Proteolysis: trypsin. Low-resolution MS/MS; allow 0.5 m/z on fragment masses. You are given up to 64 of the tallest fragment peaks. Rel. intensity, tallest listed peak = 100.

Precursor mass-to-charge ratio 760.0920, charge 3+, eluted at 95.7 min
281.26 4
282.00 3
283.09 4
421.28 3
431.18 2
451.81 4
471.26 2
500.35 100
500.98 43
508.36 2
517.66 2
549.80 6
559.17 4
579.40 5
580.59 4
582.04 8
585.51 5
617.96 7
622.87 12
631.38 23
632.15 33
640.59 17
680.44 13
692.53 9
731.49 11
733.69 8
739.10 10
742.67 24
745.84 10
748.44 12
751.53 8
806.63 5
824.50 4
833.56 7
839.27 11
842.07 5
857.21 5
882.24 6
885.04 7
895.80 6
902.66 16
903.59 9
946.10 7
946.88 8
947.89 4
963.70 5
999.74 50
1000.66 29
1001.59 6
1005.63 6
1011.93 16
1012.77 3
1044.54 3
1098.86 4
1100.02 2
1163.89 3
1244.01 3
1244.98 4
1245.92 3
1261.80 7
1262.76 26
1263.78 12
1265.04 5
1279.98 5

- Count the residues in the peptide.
  Residues: 20.

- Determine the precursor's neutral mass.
  In daltons, 2277.254, from (m/z − 1.00728) × 3.

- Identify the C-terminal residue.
  R = arginine.

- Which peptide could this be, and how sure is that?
  QKMTLESFSKVPPLIASFVR [99%]

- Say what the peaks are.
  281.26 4 ?
282.00 3 ?
283.09 4 ?
421.28 3 y3
431.18 2 ?
451.81 4 ?
471.26 2 b4-18
500.35 100 y9(2+)
500.98 43 ?
508.36 2 y4
517.66 2 ?
549.80 6 ?
559.17 4 ?
579.40 5 y5
580.59 4 ?
582.04 8 b10-18(2+)
585.51 5 ?
617.96 7 ?
622.87 12 ?
631.38 23 y17(3+) or b11-18(2+)
632.15 33 ?
640.59 17 b11(2+)
680.44 13 ?
692.53 9 y6
731.49 11 b6
733.69 8 ?
739.10 10 ?
742.67 24 ?
745.84 10 ?
748.44 12 ?
751.53 8 ?
806.63 5 ?
824.50 4 ?
833.56 7 ?
839.27 11 y15(2+)
842.07 5 ?
857.21 5 ?
882.24 6 ?
885.04 7 ?
895.80 6 y16(2+)
902.66 16 y8
903.59 9 y8 M+1
946.10 7 y17(2+)
946.88 8 ?
947.89 4 ?
963.70 5 ?
999.74 50 y9
1000.66 29 y9 M+1
1001.59 6 ?
1005.63 6 ?
1011.93 16 y18(2+)
1012.77 3 ?
1044.54 3 ?
1098.86 4 y10
1100.02 2 y10 M+1
1163.89 3 ?
1244.01 3 ?
1244.98 4 ?
1245.92 3 ?
1261.80 7 b11-18
1262.76 26 b11-17
1263.78 12 b11-17 M+1
1265.04 5 ?
1279.98 5 ?

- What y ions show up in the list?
  y3, y4, y5, y6, y8, y9, y10, y15, y16, y17 and y18.